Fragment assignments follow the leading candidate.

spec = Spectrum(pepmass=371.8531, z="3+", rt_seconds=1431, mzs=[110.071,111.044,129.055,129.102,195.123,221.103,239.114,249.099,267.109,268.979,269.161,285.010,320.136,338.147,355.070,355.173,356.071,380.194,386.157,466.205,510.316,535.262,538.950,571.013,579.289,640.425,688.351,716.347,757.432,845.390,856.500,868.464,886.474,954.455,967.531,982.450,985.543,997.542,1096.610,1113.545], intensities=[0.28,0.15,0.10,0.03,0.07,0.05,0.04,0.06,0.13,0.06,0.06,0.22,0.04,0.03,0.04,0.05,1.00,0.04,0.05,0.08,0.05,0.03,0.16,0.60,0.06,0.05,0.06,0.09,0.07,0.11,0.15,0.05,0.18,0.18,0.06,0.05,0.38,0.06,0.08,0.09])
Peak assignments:
110.071: Imm-H
239.114: a2
249.099: b2-H2O
267.109: b2
269.161: y2
320.136: b3-H2O
338.147: b3
380.194: y3-H2O
466.205: b4
535.262: y4
579.289: b5
688.351: a6
716.347: b6
845.390: b7
954.455: a8
982.450: b8
1113.545: p
Proposed peptide: HEAQLHEHI 0.99
Calculated mass: 1112.5363 Da; Precursor error: +1.0 ppm; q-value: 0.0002; From protein: Histone deacetylase 4 (HDAC4, P56524); Organism: Homo sapiens; Order not shown by the fragments: H1-E2

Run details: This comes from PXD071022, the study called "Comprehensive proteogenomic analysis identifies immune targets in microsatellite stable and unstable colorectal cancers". Origin (species): Homo sapiens. Recorded for this sample: material: primary tumor tissue (large intestine); clinical group: mucinous adenocarcinoma; extract: HLA class I peptides (W6/32 immunoprecipitation). The workflow contained no protease digestion step. Recorded on Orbitrap Ascend.